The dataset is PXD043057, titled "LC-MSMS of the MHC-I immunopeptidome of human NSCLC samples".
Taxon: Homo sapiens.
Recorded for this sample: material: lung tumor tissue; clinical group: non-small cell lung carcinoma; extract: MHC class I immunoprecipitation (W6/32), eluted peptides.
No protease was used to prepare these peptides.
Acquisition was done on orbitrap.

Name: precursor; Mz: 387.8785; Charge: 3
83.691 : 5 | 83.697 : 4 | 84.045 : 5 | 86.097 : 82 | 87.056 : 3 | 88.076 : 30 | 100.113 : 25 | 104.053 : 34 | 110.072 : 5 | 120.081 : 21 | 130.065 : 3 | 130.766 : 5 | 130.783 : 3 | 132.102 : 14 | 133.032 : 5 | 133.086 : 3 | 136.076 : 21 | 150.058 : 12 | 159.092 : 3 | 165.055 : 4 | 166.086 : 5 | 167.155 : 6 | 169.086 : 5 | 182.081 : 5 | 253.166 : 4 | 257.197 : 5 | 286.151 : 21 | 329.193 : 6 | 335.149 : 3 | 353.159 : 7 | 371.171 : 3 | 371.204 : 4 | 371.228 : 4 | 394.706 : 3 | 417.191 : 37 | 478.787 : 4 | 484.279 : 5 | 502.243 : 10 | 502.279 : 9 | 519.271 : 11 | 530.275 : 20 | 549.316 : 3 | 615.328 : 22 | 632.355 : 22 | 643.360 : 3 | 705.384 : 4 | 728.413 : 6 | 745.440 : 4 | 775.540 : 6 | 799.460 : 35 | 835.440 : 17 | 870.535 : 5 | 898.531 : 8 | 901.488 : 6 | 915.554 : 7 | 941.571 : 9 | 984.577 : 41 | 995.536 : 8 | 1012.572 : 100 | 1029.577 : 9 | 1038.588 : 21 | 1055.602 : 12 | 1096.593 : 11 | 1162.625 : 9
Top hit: REMLIRVNM - 99%
Modified residues: none | Elemental formula: C48H88N16O13S2 | Calculated monoisotopic mass: 1160.6158 Da | Measured neutral mass: 1160.614 Da | Stretches of unproven order: R1-E2
Peak assignments: 1012.57 (b8), 86.10 (immonium L/I), 984.58 (a8), 417.19 (b3), 799.46 (b6), 104.05 (immonium M), 632.36 (y5), 615.33 (y5-NH3), 286.15 (b2), 530.28 (b4), 150.06 (y1), 519.27 (y4), 502.24 (y4-NH3), 502.28 (a4), 898.53 (b7), 728.41 (y6-NH3), 84.05 (immonium E-H2O), 870.54 (a7), 745.44 (y6), 87.06 (immonium N), 643.36 (b5)